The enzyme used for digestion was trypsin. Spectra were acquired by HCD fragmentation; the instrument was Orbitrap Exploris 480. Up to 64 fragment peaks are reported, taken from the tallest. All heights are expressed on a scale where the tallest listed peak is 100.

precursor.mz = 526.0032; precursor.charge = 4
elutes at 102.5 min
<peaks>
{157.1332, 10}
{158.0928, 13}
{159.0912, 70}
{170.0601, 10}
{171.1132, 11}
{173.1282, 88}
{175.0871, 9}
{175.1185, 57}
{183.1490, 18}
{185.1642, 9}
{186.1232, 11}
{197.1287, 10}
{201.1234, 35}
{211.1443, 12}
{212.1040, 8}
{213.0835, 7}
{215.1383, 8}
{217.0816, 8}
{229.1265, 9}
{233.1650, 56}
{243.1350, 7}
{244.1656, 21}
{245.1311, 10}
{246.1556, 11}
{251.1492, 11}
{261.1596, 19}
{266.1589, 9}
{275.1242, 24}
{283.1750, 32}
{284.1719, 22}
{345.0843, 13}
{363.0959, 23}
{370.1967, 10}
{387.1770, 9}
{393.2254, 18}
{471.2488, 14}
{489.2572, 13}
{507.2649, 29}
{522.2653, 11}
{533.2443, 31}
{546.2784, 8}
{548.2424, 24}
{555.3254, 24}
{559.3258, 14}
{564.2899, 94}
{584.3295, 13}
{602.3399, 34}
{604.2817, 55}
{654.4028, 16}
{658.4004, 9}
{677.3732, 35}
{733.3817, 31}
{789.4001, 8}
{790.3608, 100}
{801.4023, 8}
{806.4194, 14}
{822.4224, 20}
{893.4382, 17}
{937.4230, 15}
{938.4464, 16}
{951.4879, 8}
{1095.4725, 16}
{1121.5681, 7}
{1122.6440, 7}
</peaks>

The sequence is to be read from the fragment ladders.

The precursor m/z of 526.0032 at charge 4+ translates to a neutral mass of 2099.984 Da.

y ions: C-terminus first, starting mass water plus a proton (19.018):
y1 175.1185: +156.1007 = R
y2 246.1556: +71.0371 = A
y3 393.2254: +147.0698 = F
y4 507.2649: +114.0395 = N
y5 564.2899: +57.0250 = G
y6 677.3732: +113.0833 = L/I
y7 806.4194: +129.0462 = E
y8 893.4382: +87.0188 = S
y10 1121.5681: +228.1299 = a gap consistent with D + L/I, or E + V
From the last y ion up to MH+: 979.42 = residues left unassigned

b ladder from the N-terminus, baseline proton = 1.007:
b2 275.1242: +274.1169 = a mass that would fit H + H
b4 489.2572: +214.1330 = a gap consistent with L/I + T
b5 602.3399: +113.0827 = L/I
b6 733.3817: +131.0418 = M
b ion 1095.4725: +362.0908 = residues left unassigned

Between the cleavages of b 733.3817 and y 1121.5681, by the precursor mass: 247.05 = a gap consistent with C(+57.02) + S
Between the cleavages of b 1095.4725 and y 1121.5681, by the precursor mass: 115.04 = D
Between the cleavages of b 1095.4725 and y 893.4382, by the precursor mass: 113.09 = L/I

The steps fix [274.1169][214.1330]LM[247.05]DLSELGNFAR, where a mass stands for residues that they leave open. Any L could be I.

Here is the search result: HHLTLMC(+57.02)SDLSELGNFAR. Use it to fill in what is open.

Gap 274.1169 -> HH (274.118)
Gap 214.1330 -> LT (214.132)
Gap 247.05 -> C(+57.02)S (247.063)
The peptide's calculated mass is 2099.988 Da.

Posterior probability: 99%
Ions assigned: 175.1185 is y1, 246.1556 is y2, 393.2254 is y3, 507.2649 is y4, 564.2899 is y5, 677.3732 is y6, 806.4194 is y7, 893.4382 is y8, 1121.5681 is y10, 275.1242 is b2, 489.2572 is b4, 245.1311 is b4 2+, 602.3399 is b5, 733.3817 is b6, 1095.4725 is b9, 548.2424 is b9 2+, 158.0928 is y1-NH3, 229.1265 is y2-NH3, 789.4001 is y7-NH3, 370.1967 is b3-H2O, 471.2488 is b4-H2O, 584.3295 is b5-H2O, 345.0843 is C(+57.02)SD-H2O internal, 363.0959 is C(+57.02)SD internal